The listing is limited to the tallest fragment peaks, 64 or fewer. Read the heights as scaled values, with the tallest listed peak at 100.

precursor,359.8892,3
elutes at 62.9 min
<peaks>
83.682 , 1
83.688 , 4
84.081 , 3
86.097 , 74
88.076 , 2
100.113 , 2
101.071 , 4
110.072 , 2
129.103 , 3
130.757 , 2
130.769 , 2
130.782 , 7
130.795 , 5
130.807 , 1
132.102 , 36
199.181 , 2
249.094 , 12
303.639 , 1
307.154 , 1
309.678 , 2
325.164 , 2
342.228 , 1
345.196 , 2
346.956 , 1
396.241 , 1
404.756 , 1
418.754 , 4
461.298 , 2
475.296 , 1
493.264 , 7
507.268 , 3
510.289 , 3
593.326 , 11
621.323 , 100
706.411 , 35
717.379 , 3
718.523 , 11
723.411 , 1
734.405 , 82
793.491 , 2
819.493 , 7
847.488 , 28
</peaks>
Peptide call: QRAHQILVL (99%)
Modifications: none; Chemical formula: C48H84N16O12; Precursor mass error: +0.3 ppm; Matched intensity: 82%; Bond coverage: 7 of 8; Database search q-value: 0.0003; Organism: Homo sapiens; Stretches of unproven order: A3-H4
Identified fragments: b5 621.323, b6 734.405, L/I immonium 86.097, y1 132.102, a6 706.411, b7 847.488, a5 593.326, a7 819.493, b4 493.264, a1 101.071, b6-NH3 717.379, y7 793.491, H immonium 110.072, y8++ 475.296

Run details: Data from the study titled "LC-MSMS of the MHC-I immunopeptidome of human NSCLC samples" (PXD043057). Species of origin: Homo sapiens. No protease was used to prepare these peptides. Analysis was carried out on orbitrap.